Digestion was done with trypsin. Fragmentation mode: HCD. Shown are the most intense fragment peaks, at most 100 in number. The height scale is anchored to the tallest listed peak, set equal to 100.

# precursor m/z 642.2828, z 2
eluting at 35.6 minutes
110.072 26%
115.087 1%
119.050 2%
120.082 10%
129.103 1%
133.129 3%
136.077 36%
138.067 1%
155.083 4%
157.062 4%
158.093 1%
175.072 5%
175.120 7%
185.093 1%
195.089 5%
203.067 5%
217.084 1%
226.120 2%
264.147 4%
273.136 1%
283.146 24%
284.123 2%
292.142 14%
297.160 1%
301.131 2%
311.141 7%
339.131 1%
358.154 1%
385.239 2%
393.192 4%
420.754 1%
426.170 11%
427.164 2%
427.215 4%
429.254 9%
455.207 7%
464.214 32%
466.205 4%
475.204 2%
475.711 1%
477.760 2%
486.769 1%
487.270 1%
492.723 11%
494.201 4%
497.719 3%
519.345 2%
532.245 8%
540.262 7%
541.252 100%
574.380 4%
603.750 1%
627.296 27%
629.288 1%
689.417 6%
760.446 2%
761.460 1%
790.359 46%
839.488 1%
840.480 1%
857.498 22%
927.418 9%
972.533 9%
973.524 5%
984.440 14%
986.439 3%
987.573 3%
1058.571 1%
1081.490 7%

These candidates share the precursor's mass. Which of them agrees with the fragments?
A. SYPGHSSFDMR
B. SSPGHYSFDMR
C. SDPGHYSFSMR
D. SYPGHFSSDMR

Best fit: C
The number of matched b and y ions is 1 for A, 3 for B, 13 for C and 1 for D.

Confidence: confident, 99%
What each peak is:
175.120	y1 +R
393.192	y3 +SM
540.262	y4 +F
627.296	y5 +S
790.359	y6 +Y
927.418	y7 +H
464.214	y7^2
984.440	y8 +G
492.723	y8^2
1081.490	y9 +P
541.252	y9^2
203.067	b2 +SD
494.201	b5 +PGH
158.093	y1-NH3
455.207	y7-H2O^2
532.245	y9-H2O^2
339.131	b4-H2O
175.072	a2
466.205	a5
155.083	int. PG
195.089	int. GH
273.136	int. HY-CO
292.142	int. PGH
301.131	int. HY
358.154	int. GHY
110.072	H immonium
120.082	F immonium
136.077	Y immonium